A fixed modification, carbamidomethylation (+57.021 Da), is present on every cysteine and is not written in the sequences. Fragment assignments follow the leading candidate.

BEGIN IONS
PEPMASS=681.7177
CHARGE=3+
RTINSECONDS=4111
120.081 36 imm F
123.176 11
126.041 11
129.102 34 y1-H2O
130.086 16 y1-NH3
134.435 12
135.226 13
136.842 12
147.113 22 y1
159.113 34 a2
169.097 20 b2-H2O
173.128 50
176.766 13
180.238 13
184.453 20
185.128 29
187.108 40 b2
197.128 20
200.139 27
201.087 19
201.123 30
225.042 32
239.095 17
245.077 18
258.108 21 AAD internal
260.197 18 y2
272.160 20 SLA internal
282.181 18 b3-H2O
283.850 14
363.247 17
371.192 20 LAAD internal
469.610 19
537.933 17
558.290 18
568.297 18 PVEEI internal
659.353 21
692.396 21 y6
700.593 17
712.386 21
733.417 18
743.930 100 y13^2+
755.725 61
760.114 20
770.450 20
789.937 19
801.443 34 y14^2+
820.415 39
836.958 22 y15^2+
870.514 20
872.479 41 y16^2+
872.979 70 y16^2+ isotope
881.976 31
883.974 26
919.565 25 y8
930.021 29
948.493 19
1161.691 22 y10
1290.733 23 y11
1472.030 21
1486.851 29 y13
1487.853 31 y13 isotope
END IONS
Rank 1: VSLAADPVEEIKVGFDILK
Chance of being right: 99%
Calculated mass: 2042.1300 Da
Precursor error: +0.6 ppm
Protein: 4-hydroxy-3-methylbut-2-en-1-yl diphosphate synthase (flavodoxin) (ispG, P62622)
Protein's organism: Escherichia coli
Precursor neutral mass: 2042.131 Da
Order taken from the database: V1-S2, P7-V8, E10-I11, K12-V13, G14-I17

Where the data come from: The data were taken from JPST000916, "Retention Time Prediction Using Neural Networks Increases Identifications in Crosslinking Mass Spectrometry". The sample analysed here came from Escherichia coli. The enzyme used for digestion was trypsin. Spectra were acquired on Q Exactive.